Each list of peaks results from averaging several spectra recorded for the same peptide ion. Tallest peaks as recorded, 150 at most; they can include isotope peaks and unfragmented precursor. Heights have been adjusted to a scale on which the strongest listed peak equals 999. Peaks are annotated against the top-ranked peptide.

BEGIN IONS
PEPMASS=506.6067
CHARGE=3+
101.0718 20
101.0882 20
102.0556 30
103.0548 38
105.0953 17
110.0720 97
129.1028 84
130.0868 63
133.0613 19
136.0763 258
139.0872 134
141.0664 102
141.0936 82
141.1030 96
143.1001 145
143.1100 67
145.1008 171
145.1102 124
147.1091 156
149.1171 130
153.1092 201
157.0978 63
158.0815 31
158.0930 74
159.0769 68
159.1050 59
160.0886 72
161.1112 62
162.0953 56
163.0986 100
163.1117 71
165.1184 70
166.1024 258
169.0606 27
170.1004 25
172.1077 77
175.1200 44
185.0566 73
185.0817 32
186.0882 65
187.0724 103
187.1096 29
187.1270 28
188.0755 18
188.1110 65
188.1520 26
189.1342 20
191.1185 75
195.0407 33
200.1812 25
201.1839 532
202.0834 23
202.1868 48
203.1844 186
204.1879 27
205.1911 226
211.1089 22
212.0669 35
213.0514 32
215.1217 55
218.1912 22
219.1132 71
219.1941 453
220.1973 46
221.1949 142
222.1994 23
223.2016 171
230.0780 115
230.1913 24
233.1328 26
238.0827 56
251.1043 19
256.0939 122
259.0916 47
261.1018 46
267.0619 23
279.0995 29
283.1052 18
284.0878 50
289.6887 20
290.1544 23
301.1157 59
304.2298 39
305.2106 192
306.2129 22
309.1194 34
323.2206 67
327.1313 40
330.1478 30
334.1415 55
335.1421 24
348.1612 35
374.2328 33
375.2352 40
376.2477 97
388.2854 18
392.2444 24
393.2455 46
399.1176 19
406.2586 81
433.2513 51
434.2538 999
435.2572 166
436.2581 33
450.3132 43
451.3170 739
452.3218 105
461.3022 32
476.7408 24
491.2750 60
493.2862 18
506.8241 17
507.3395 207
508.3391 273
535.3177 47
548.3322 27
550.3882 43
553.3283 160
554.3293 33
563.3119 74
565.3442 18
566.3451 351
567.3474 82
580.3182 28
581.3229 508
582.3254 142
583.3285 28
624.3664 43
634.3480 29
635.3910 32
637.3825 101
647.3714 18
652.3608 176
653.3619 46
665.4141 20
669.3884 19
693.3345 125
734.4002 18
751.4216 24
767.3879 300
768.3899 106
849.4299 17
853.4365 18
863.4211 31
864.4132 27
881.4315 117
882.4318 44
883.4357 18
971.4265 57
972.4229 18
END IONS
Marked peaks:
* 451.3170 = y1 +K(+304.21)
* 566.3451 = y2 +D
* 637.3825 = y3 +A
* 751.4216 = y4 +N
* 434.2538 = b1 +(+304.21)-E
* 581.3229 = b2 +F
* 652.3608 = b3 +A
* 767.3879 = b4 +D
* 881.4315 = b5 +N
* 548.3322 = y2-H2O
* 734.4002 = y4-NH3
* 849.4299 = y5-NH3
* 563.3119 = b2-H2O
* 634.3480 = b3-H2O
* 863.4211 = b5-H2O
* 406.2586 = a1
* 553.3283 = a2
* 624.3664 = a3
* 853.4365 = a5
* 301.1157 = internal ADN
* 334.1415 = internal FAD
* 102.0556 = imm. E
* 305.2106 = tag ion
* 306.2129 = tag ion M+1
* 335.1421 = internal FAD M+1
* 435.2572 = b1 M+1
* 436.2581 = b1 M+2
* 452.3218 = y1 M+1
* 554.3293 = a2 M+1
* 567.3474 = y2 M+1
* 582.3254 = b2 M+1
* 583.3285 = b2 M+2
* 653.3619 = b3 M+1
* 768.3899 = b4 M+1
* 864.4132 = b5-H2O M+1
* 882.4318 = b5 M+1
* 883.4357 = b5 M+2
Sequence: (+304.21)-EFADNADK(+304.21)
ID confidence: 0.99
Modifications: an iTRAQ 8-plex tag on the N-terminus and an iTRAQ 8-plex tag on K8
Chemical formula: C52[13C]14H104N16[15N]2O22
Cleavages seen: 7 of 7
Protein: Respiratory nitrate reductase 1 alpha chain (narG, P09152)
Residues: 525-532
Protein's organism: Escherichia coli

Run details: Biological source: Escherichia coli. Fragmentation method: HCD.